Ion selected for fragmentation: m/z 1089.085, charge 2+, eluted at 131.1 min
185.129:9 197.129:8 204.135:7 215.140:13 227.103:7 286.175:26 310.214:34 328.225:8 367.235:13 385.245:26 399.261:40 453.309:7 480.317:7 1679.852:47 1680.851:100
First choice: LTLAVPEYSELTSIEDLVGK
Certainty: 90%
PTMs: none
Calculated monoisotopic mass: 2176.1515 Da
Cleavages seen: 5 of 19
Observed mass: 2176.155 Da
Residues whose order the peaks leave open: L1-T2, P6-V18, G19-K20
Fragment annotation: 185.129 int LA | 197.129 b2-H2O+ | 204.135 y2+ | 215.140 b2+ | 227.103 int PE | 286.175 y3-NH3+ | 310.214 b3-H2O+ | 328.225 b3+ | 385.245 int TLAV | 399.261 b4+ | 480.317 b5-H2O+ | 1679.852 y15+

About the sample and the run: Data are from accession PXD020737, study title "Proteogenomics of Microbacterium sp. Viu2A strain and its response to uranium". Material from Microbacterium sp. was analysed. Recorded for this sample: strain: Viu2A. The peptides result from digestion with trypsin. Mass spectrometer used: Q Exactive HF.